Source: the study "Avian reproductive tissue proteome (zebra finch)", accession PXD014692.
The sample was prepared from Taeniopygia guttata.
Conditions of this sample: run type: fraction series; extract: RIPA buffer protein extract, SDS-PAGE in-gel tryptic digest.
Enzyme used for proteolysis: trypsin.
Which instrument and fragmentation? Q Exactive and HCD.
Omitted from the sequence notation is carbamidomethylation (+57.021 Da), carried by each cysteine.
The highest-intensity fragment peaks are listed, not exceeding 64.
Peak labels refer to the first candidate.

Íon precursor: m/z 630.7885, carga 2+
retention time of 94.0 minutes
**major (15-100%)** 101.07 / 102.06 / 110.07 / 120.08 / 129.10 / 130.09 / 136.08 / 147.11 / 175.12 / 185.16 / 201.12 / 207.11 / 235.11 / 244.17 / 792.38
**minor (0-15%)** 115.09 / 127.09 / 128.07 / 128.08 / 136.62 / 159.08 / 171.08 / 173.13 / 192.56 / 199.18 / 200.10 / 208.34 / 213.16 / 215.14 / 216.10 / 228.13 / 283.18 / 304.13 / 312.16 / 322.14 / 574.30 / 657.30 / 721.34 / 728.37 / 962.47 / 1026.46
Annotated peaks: 147.11 y1 | 244.17 y2 | 574.30 y5 | 721.34 y6 | 792.38 y7 | 1026.46 y9 | 235.11 b2 | 322.14 b3 | 129.10 y1-H2O | 130.09 y1-NH3 | 728.37 y7-CH4SO | 962.47 y9-CH4SO | 304.13 b3-H2O | 207.11 a2 | 120.08 F immonium | 136.08 Y immonium
Candidates:
- AYSFAM(ox)GSWPK | firm
Formula: C59H81N13O16S | Calculated monoisotopic mass: 1259.5645 Da | Precursor error: -1.6 ppm | Bond coverage: 7 of 10 | Protein match: ERI1 exoribonuclease 3 (ERI3, A0A674HRW8) | Order not shown by the fragments: A1-Y2, G7-W9